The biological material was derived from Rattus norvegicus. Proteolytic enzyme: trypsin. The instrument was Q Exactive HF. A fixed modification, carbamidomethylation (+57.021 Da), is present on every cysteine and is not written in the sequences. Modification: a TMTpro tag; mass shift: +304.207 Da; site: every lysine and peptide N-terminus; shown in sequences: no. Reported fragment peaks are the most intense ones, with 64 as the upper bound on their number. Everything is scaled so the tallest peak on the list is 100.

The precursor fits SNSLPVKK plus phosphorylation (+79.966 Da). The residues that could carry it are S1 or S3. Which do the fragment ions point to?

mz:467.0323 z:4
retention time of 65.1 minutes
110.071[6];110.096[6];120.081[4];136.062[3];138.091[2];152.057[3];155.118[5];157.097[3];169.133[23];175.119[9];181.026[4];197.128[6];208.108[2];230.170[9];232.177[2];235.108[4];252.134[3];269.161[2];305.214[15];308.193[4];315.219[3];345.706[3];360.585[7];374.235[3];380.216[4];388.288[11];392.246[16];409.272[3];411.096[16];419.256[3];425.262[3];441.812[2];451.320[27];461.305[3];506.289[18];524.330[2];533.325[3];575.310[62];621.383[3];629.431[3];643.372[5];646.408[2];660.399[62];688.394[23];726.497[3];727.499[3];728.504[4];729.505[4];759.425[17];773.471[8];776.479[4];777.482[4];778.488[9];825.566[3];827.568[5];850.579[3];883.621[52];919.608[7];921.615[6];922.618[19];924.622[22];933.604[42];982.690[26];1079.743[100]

Take b1 at 392.246 and b2 at 506.289: this evidence fits S3 and not S1. SNS(+79.97)LPVKK, with S3 as the site.

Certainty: 0.99
Peak assignments:
ion	m/z
int PV-CO	169.133
int PV	197.128
cleaved tag	305.214
y4+++	360.585
b1	392.246
y1	451.320
b2	506.289
b3-H3PO4	575.310
int PVK	629.431
b4-H3PO4	688.394
y2	883.621
y3	982.690
y4	1079.743